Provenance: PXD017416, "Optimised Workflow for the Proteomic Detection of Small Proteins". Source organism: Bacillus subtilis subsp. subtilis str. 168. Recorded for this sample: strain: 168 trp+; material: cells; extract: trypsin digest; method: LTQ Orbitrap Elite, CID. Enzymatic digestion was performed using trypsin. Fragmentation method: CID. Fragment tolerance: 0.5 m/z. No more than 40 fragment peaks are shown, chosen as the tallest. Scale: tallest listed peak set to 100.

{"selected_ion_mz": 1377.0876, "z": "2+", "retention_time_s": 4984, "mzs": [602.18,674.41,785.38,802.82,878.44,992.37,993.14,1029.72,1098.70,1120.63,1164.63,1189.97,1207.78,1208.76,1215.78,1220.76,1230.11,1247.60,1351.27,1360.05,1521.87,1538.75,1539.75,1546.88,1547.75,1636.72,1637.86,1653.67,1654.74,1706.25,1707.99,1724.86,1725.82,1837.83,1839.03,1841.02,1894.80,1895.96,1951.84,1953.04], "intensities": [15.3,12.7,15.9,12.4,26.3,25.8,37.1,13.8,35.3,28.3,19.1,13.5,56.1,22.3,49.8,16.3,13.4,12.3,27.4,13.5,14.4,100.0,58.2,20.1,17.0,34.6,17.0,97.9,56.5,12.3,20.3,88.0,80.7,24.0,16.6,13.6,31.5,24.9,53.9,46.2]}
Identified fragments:
y7 878.44
y8 992.37
b10 1029.72
y20^2 1098.70
y9 1120.63
y10 1207.78
y10 isotope 1208.76
b12 1215.78
y22^2 1220.76
y13 1538.75
y13 isotope 1539.75
b15 1546.88
b15 isotope 1547.75
y14-17 1636.72
y14-17 isotope 1637.86
y14 1653.67
y14 isotope 1654.74
y15 1724.86
y15 isotope 1725.82
y16 1837.83
y16 isotope 1839.03
y17 1894.80
y17 isotope 1895.96
y18 1951.84
y18 isotope 1953.04
Leading candidate: LEALMDEGGLADC[+57.0215]GNSQNC[+57.0215]VQSC[+57.0215]PK, confident, 99%
PTMs: carbamidomethylation on C13, carbamidomethylation on C19 and carbamidomethylation on C23 | Formula: C108H177N33O43S4 | Calculated monoisotopic mass: 2752.1561 Da | Mass error: +1.7 ppm | Explained intensity: 80% | Bond coverage: 12 of 24 | Source protein: Succinate dehydrogenase iron-sulfur subunit (sdhB, P08066) | Location: 200-224 | Species: Bacillus subtilis | Measured neutral mass: 2752.161 Da